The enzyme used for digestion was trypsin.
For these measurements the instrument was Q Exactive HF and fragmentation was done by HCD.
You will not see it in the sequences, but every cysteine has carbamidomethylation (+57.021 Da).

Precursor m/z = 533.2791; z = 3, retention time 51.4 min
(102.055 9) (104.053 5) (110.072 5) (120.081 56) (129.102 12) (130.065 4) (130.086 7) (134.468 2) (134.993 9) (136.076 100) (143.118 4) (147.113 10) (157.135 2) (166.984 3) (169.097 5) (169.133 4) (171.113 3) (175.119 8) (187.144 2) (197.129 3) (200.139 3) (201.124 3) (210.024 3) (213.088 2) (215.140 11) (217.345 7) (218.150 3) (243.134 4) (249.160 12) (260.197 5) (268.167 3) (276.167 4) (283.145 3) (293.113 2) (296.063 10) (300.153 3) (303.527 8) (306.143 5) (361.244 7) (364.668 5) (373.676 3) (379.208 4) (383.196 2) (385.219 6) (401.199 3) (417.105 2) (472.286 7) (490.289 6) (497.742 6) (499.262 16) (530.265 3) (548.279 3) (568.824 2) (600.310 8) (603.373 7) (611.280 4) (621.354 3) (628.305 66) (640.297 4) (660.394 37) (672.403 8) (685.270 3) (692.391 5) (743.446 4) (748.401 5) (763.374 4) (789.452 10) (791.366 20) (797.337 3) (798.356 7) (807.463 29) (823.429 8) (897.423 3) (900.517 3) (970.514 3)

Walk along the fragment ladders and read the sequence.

With m/z 533.2791 and charge 3+, the precursor has a neutral mass of 1596.815 Da.

y ladder from the C-terminus, baseline water + proton = 19.018:
y1 147.113: +128.095 = K
y2 260.197: +113.084 = L/I
y3 361.244: +101.047 = T
y4 490.289: +129.045 = E
y5 603.373: +113.084 = L/I
y6 660.394: +57.021 = G
y7 807.463: +147.069 = F
y8 970.514: +163.051 = Y
Remainder from the last y ion to MH+: 627.31 = unidentified residues

The b series is read from the N-terminus and starts from a proton (1.007):
b? 385.219: +384.212 = unidentified residues
b? 499.262: +114.043 = N
b? 628.305: +129.043 = E
b? 791.366: +163.061 = Y

Putting the steps together: (384.212 Da)NEYFGLETLK. This is not a full sequence. I and L are not distinguished.

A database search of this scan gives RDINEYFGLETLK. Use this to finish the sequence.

384.212 Da is RDI, whose residues add up to 384.212.
The peptide's calculated mass is 1596.815 Da.

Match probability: 99%
What each peak is: 102.055 = imm(E), 120.081 = imm(F), 129.102 = y(1)-H2O, 130.086 = y(1)-NH3, 136.076 = imm(Y), 143.118 = internal-GL-CO, 147.113 = y(1), 171.113 = internal-GL, 187.144 = internal-TL-CO, 197.129 = internal-TL-H2O, 215.140 = internal-TL, 243.134 = internal-LE, 260.197 = y(2), 293.113 = internal-EY, 300.153 = internal-GLE, 306.143 = b(5)-NH3 2+, 361.244 = y(3), 385.219 = b(3), 490.289 = y(4), 499.262 = b(4), 600.310 = a(5), 603.373 = y(5), 611.280 = b(5)-NH3, 628.305 = b(5), 660.394 = y(6), 763.374 = a(6), 789.452 = y(7)-H2O, 791.366 = b(6), 807.463 = y(7), 970.514 = y(8)